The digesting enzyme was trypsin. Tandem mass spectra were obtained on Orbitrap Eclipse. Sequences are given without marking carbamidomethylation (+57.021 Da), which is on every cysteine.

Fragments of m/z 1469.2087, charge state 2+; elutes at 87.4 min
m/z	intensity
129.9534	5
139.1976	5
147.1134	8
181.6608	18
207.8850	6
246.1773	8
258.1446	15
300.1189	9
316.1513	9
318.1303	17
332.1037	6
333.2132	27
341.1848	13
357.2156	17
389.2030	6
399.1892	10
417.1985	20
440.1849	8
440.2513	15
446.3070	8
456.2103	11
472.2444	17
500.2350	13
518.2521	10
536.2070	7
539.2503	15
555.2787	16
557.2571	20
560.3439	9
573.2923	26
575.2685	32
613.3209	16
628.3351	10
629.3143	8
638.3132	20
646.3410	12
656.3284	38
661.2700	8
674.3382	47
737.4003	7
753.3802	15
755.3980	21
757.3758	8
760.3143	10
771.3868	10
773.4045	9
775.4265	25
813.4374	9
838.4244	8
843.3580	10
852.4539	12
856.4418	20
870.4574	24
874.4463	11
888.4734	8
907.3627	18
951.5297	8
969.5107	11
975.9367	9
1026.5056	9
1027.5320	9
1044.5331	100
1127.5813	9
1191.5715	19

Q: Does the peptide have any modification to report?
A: Yes, modified as follows: oxidation on M16 and oxidation on M18.

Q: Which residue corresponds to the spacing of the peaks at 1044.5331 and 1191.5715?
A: With a residue mass of 147.0354, methionine (M) with oxidation matches the gap of 147.0384.

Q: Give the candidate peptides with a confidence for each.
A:
  TTDVTGVVTLPEGTEM[Oxidation]VM[Oxidation]PGDNTNISVK - 0.99

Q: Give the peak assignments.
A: [(147.1134, "y1"), (246.1773, "y2"), (258.1446, "int. VTG"), (300.1189, "b3-18"), (316.1513, "int. TDV"), (318.1303, "b3"), (333.2132, "y3"), (357.2156, "int. VTGV"), (389.2030, "a4"), (399.1892, "b4-18"), (417.1985, "b4"), (500.2350, "b5-18"), (518.2521, "b5"), (557.2571, "b6-18"), (560.3439, "y5"), (575.2685, "b6"), (646.3410, "a7"), (656.3284, "b7-18"), (674.3382, "b7"), (755.3980, "b8-18"), (773.4045, "b8"), (775.4265, "y7"), (856.4418, "b9-18"), (874.4463, "b9"), (969.5107, "b10-18"), (975.9367, "y18^2+"), (1026.5056, "y10-18"), (1044.5331, "y10"), (1191.5715, "y11")]